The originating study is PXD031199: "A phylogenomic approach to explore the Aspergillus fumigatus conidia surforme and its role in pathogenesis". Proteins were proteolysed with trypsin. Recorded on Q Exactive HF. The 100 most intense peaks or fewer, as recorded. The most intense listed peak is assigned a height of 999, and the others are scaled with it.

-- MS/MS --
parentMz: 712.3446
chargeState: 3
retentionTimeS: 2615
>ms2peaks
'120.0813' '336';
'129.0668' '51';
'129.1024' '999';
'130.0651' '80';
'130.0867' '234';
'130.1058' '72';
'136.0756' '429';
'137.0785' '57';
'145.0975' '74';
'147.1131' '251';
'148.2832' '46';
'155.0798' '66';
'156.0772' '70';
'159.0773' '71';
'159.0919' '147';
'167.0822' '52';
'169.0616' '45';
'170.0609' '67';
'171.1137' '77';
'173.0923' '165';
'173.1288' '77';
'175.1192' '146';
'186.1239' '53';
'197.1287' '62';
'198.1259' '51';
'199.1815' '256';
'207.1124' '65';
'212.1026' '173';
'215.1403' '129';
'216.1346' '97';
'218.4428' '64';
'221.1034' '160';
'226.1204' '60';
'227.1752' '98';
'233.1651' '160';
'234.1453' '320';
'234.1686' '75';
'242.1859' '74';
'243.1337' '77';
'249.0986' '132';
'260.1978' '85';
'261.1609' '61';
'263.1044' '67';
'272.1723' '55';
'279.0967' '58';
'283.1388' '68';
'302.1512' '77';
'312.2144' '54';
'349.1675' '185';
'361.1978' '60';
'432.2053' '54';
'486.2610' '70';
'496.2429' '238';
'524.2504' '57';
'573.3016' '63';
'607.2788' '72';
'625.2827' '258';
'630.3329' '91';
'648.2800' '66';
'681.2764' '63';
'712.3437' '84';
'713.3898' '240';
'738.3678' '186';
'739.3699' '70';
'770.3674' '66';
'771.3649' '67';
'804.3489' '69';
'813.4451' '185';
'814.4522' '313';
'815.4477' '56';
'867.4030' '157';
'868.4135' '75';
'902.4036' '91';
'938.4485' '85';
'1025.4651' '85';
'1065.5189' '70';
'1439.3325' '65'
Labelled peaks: 147.1131 [y1 +K]; 234.1453 [y2 +S]; 349.1675 [y3 +D]; 496.2429 [y4 +F]; 625.2827 [y5 +E]; 738.3678 [y6 +I]; 867.4030 [y7 +E]; 938.4485 [y8 +A]; 227.1752 [b2 +LI]; 129.1024 [y1-H2O]; 130.0867 [y1-NH3]; 216.1346 [y2-H2O]; 607.2788 [y5-H2O]; 199.1815 [a2]; 712.3437 [parent+++]; 120.0813 [imm(F)]; 130.1058 [y1-H2O 13C]; 739.3699 [y6 13C]; 868.4135 [y7 13C]
Top hit: LIKGPSGNDGGNSAEIEFDSK 99%
Chemical formula: C90H143N25O35
Theoretical neutral mass: 2134.0178 Da
Intensity explained: 43%
Bond coverage: 9 of 20
Neutral mass: 2134.012 Da
Termini: one end was not made by the enzyme